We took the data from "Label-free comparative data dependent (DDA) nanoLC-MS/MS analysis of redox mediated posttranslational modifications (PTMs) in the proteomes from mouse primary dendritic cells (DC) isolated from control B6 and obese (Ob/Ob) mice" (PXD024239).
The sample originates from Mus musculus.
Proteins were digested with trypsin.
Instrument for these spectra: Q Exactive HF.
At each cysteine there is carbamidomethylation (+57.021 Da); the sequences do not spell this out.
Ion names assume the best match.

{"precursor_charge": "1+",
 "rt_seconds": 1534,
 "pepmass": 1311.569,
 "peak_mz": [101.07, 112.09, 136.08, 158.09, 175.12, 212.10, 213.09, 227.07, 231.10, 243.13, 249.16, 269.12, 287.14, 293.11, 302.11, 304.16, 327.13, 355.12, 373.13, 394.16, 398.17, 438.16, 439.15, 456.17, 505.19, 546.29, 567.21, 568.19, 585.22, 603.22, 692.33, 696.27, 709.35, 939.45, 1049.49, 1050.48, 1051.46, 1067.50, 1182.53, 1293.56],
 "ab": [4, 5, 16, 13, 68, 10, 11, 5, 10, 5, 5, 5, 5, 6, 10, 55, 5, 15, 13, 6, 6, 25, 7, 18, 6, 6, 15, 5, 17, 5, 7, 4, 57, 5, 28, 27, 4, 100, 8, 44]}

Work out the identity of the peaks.
y1 at 175.12, y2 at 304.16, y4 at 546.29, y5 at 709.35, y7 at 939.45, y8 at 1067.50, y9 at 1182.53, b3 at 373.13, b5 at 603.22, y5-NH3 at 692.33, y8-H2O at 1049.49, y8-NH3 at 1050.48, b5-H2O at 585.22, precursor-H2O at 1293.56, int(TE-H2O) at 213.09, int(TE) at 231.10, int(LE) at 243.13, int(EY) at 293.11, Imm-Q at 101.07, Imm-R-NH3 at 112.09, Imm-Y at 136.08

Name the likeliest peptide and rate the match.
1. EDQTEYLEER: very strong, 99%

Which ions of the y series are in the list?
y1, y2, y4, y5, y7, y8 and y9.

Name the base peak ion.
m/z 1067.50 = y8; the last 8 residues (QTEYLEER), charge 1+.

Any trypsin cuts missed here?
No site was missed.